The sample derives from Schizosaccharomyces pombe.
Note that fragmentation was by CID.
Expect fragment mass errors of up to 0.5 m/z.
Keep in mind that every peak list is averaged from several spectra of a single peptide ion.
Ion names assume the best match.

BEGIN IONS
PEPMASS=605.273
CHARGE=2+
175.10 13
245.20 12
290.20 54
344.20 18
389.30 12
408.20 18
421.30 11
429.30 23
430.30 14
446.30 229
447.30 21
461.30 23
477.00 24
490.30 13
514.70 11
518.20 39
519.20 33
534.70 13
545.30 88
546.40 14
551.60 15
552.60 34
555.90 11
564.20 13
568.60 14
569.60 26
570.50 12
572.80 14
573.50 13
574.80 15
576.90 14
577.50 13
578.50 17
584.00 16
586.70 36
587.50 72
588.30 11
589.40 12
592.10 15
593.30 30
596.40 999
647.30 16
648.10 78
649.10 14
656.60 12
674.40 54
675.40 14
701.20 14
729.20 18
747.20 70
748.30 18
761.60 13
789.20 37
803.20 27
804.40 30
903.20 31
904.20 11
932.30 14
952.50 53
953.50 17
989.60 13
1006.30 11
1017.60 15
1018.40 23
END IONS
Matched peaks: 290.20 (y2 +DR); 446.30 (y4 +GV); 545.30 (y5 +V); 674.40 (y6 +E); 952.50 (y8 +YD); 477.00 (y8++); 429.30 (y4-NH3); 518.20 (b4-H2O); 804.40 (b7-NH3); 1018.40 (b9-NH3); 596.40 (precursor-H2O++); 447.30 (y4 M+1); 546.40 (y5 M+1); 675.40 (y6 M+1); 953.50 (y8 M+1)
Shortlist:
#1 QEYDEVGVDR	0.99
Monoisotopic mass: 1208.5309 Da
Backbone bonds with an ion: 5 of 9
Source protein: SWI/SNF and RSC complexes subunit arp42 (arp42, Q09849)
Organism: Schizosaccharomyces pombe
Stretches of unproven order: Q1-E2, Y3-D4, G7-V8, D9-R10